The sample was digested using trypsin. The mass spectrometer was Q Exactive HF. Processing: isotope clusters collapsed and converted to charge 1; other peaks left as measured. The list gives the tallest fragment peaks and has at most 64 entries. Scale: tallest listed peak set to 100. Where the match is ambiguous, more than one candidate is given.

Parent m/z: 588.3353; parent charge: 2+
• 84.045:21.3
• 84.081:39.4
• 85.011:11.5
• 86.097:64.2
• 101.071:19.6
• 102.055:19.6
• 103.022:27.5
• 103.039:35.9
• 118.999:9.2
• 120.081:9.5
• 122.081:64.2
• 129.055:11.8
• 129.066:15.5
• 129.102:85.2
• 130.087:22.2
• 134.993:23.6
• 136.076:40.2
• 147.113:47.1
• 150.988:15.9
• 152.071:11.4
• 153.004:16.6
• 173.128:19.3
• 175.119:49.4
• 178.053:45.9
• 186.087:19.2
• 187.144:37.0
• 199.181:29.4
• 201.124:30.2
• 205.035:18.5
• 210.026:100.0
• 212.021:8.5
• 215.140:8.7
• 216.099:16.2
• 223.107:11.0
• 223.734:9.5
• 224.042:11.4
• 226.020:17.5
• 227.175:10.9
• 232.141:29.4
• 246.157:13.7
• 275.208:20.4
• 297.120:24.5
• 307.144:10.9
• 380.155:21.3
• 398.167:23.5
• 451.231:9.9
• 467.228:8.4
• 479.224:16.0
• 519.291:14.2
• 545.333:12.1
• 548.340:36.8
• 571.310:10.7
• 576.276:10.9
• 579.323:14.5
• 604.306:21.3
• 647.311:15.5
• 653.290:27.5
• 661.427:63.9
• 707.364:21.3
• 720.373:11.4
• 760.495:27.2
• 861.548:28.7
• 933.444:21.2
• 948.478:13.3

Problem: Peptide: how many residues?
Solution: 11 amino acid residues.

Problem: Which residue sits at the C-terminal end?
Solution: K, that is, lysine.

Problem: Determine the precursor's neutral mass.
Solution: 1174.656 Da, i.e. (m/z − 1.00728) × 2.

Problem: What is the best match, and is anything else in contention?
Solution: EGQTVISSVKK, probability 0.99

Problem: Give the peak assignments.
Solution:
147.113: y1
275.208: y2
548.340: y5
661.427: y6
760.495: y7
861.548: y8
129.102: y1-H2O
130.087: y1-NH3
297.120: b3-H2O
398.167: b4-H2O
102.055: a1
579.323: precursor-H2O^2
84.045: Imm-E-H2O
84.081: Imm-K-NH3
86.097: Imm-L/I
101.071: Imm-Q